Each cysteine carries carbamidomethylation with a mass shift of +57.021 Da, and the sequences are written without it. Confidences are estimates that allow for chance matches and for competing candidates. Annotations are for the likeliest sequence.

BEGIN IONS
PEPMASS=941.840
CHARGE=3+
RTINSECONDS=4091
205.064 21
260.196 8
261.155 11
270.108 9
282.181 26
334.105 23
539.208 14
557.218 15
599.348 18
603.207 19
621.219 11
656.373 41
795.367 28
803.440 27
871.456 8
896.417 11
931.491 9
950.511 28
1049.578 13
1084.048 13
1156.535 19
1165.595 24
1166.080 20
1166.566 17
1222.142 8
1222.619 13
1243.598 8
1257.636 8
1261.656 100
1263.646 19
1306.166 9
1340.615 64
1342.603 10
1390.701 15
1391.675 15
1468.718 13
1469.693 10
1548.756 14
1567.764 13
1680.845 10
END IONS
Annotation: 260.196: y2, 282.181: internal-PAI, 795.367: y6, 896.417: y7, 1084.048: y19++, 1156.535: y9, 1165.595: y20++, 1222.142: y21++, 1257.636: y22++, 1306.166: y23++, 1340.615: y11, 1468.718: y12, 1567.764: y13, 1680.845: y14
Candidates, best first:
* IVPAIYTGNTIIVKPSPYTPYCDLK 99%
Modifications: only the fixed ones; Backbone bonds with an ion: 13 of 24; Residues the ladder does not order: I1-V2, T7-I11, P15-S16, P17-Y18, P20-D23, L24-K25
Likely co-fragmented peptide: M(+15.99)GEGTEPDVFFGPLQNK, 2+, precursor 941.44. Ions: 205.064: b2, 261.155: y2, 334.105: b3, 599.348: y5, 621.219: b6, 656.373: y6, 803.440: y7, 950.511: y8, 1049.578: y9, 1261.656: y11, 1390.701: y12, 1548.756: y14

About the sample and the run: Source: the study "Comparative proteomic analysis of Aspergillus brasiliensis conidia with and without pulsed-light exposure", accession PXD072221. Organism: Aspergillus brasiliensis CBS 101740. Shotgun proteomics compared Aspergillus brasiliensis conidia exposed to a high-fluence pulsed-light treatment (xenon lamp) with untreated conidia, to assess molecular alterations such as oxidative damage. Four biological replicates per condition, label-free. Recorded for this sample: strain: CBS 101740; material: conidia; treatment: untreated control; dose: 0 J/cm2. Proteins were subjected to digestion with trypsin. Mass spectrometer used: Q Exactive HF.